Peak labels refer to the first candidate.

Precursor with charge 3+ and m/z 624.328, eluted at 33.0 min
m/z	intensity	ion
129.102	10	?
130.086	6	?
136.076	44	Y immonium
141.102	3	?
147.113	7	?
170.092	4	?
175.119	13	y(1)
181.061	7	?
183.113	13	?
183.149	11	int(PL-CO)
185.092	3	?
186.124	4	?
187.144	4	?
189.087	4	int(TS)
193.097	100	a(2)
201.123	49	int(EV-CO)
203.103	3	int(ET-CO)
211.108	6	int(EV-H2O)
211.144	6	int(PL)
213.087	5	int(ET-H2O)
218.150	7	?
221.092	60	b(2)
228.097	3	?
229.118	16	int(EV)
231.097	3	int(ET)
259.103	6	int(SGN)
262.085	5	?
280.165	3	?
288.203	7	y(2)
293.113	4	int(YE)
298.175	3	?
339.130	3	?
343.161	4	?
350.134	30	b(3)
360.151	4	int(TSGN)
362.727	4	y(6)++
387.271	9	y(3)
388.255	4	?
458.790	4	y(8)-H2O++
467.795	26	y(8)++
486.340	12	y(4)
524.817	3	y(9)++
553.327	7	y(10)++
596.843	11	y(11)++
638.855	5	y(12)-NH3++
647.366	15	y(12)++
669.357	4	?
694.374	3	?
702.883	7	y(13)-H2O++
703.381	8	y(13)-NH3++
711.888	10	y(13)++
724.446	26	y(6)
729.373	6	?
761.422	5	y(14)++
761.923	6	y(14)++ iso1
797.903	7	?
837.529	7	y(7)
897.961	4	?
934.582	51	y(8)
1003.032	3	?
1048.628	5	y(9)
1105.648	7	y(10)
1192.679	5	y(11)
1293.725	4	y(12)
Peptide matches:
- GYEVETSGNPLTHVVLR (99%)
Mods: none
Chemical formula: C82H131N23O27
Theoretical neutral mass: 1869.9585 Da
Explained intensity: 83%
Bond coverage: 14 of 16
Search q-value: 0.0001
Order not fixed by the main ion series: G1-Y2, T12-H13

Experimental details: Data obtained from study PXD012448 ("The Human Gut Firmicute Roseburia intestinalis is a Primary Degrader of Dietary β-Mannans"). This sample is of Roseburia intestinalis L1-82 origin. Proteins were digested with trypsin. Mass spectrometer: Q Exactive. Fragmentation method: HCD.